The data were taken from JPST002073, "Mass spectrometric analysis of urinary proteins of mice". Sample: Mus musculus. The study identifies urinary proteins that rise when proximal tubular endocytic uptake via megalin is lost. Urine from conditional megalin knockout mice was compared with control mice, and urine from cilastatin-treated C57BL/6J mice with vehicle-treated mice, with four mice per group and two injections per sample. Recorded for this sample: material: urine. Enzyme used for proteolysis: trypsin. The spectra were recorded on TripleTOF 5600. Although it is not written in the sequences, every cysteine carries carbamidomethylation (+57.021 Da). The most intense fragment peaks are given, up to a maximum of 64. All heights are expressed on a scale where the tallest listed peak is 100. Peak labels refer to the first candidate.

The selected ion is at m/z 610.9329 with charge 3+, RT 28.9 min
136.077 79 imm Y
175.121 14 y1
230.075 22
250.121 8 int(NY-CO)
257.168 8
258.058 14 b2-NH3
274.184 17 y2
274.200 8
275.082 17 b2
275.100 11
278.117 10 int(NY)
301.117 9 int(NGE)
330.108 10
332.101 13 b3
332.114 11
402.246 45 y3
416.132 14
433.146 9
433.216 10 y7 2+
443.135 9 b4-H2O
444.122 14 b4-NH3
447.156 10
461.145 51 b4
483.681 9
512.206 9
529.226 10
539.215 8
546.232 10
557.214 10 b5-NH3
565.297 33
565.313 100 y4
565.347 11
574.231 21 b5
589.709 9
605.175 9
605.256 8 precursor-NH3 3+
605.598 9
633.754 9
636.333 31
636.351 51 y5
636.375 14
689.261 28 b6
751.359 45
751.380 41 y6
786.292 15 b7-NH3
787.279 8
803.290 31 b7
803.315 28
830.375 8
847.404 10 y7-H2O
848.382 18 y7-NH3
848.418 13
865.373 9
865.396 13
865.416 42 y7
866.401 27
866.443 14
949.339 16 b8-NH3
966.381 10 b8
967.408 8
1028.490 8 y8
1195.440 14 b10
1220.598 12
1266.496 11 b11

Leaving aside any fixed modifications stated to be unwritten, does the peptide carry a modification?
Modifications to report: none.

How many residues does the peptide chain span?
Number of residues: 15.

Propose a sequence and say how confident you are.
CNGEIDNYNDAYQVR [0.99]